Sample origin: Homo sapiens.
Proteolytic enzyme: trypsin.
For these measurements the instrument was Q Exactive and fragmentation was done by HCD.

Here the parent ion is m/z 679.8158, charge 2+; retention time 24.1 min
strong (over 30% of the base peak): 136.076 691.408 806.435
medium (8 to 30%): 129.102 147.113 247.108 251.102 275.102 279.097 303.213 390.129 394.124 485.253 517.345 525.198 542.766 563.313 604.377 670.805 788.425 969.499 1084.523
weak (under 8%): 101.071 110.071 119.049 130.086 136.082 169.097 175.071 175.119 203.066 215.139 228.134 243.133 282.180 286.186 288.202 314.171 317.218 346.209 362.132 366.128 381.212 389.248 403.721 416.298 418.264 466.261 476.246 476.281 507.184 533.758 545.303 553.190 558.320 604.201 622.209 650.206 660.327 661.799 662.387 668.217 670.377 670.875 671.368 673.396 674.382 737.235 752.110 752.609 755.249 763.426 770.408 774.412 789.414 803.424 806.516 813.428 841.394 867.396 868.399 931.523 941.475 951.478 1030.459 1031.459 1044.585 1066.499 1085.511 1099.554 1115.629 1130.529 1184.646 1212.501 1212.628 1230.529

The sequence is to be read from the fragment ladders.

The precursor ion at m/z 679.8158 carries charge 2+, so its neutral mass is 1357.617 Da.

Here is the y series, read from the C-terminus and starting from water plus a proton (19.018):
y1 147.113: +128.095 = K
y2 303.213: +156.100 = R
y3 416.298: +113.085 = L/I
y4 517.345: +101.047 = T
y5 604.377: +87.032 = S
y6 691.408: +87.031 = S
y7 806.435: +115.027 = D
y8 969.499: +163.064 = Y
y9 1084.523: +115.024 = D
Step from the final y ion to the whole peptide (MH+): 274.10 = maybe H + H

b series, reading in from the N-terminus, initial value a proton (1.007):
b? 275.102: +274.095 = an unresolved gap
b? 390.129: +115.027 = D
b? 553.190: +163.061 = Y
b? 668.217: +115.027 = D
b? 755.249: +87.032 = S

Reading, N- to C-terminus: (274.095 Da)DYDSSTLRK (unresolved stretches are given as masses). I and L are not distinguished.

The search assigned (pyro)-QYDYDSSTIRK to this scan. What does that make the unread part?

Gap 274.095 -> (pyro)-QY (274.095)
The whole peptide comes to 1357.615 Da, against 1357.617 measured.

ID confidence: high, 99%
Peak annotations:
101.071 imm. Q
129.102 y1-H2O
130.086 y1-NH3
136.076 imm. Y
147.113 y1
175.071 int SS
203.066 int DS
215.139 int TI
247.108 a2
251.102 int YD-CO
275.102 b2
279.097 int YD
286.186 y2-NH3
303.213 y2
346.209 y6++
362.132 a3
366.128 int YDS
390.129 b3
394.124 int DYD
403.721 y7++
416.298 y3
476.246 y8-H2O++
485.253 y8++
517.345 y4
525.198 a4
533.758 y9-H2O++
542.766 y9++
553.190 b4
604.377 y5
650.206 b5-H2O
668.217 b5
670.805 prec-H2O++
673.396 y6-H2O
674.382 y6-NH3
691.408 y6
737.235 b6-H2O
755.249 b6
788.425 y7-H2O
789.414 y7-NH3
806.435 y7
969.499 y8
1084.523 y9